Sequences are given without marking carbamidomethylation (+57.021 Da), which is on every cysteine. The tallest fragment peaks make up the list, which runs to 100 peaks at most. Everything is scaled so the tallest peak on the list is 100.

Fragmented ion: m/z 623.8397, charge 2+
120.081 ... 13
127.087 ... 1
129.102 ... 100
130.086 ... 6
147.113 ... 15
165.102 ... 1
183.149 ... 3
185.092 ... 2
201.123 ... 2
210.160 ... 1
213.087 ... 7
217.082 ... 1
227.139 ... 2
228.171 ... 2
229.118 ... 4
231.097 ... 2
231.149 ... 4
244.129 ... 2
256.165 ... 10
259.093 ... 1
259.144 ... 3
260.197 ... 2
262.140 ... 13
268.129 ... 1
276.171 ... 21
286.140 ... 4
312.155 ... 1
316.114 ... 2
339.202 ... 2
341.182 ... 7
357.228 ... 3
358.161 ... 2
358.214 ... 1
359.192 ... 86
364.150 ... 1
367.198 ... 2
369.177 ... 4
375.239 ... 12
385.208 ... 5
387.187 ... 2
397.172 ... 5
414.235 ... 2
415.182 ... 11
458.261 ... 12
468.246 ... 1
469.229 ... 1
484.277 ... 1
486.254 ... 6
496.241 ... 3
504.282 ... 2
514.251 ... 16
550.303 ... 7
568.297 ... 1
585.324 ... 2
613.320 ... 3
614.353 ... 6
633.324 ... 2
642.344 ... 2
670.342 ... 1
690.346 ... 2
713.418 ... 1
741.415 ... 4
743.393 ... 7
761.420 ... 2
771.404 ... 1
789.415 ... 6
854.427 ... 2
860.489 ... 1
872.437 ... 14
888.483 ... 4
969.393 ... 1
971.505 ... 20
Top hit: FKVEEGVVPDK
Chance of being right: 99%
Alternatives: none close
Mods: none; Molecular formula: C57H91N13O18; Theoretical neutral mass: 1245.6605 Da; Matched intensity: 86%; Bond coverage: 10 of 10; Protein: Titin (TTN, Q8WZ42); Protein positions: 15271-15281; Protein's organism: Homo sapiens; Precursor neutral mass: 1245.665 Da; Order not shown by the fragments: none
Ions assigned:
mz,ion
120.081,immonium F
129.102,y1-H2O+
130.086,y1-NH3+
147.113,y1+
185.092,int(PD-CO)
201.123,int(VE-CO)
213.087,int(PD)
228.171,int(KV)
229.118,int(VE)
231.097,int(EE-CO)
244.129,y2-H2O+
256.165,int(GVV)
259.093,int(EE)
259.144,b2-NH3+
262.140,y2+
268.129,int(EGV-H2O)
276.171,b2+
286.140,int(EGV)
312.155,int(VPD)
316.114,int(EEG)
341.182,y3-H2O+
357.228,b3-H2O+
358.161,int(VEE)
358.214,b3-NH3+
359.192,y3+
375.239,b3+
385.208,int(EGVV)
415.182,int(VEEG)
458.261,y4+
486.254,y9++
504.282,b4+
550.303,y10++
614.353,y6+
633.324,b5+
690.346,b6+
743.393,y7+
761.420,a7+
771.404,b7-H2O+
789.415,b7+
854.427,y8-H2O+
860.489,a8+
872.437,y8+
888.483,b8+
971.505,y9+

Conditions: organism=Homo sapiens. Experimental condition: clinical group: histologically normal; time: adult; material: esophagus; extract: basic reversed-phase peptide fractionation; method: basic reversed-phase fractionation, LTQ Orbitrap Velos; fraction: 17. Proteolysis: trypsin. Frag. method: HCD.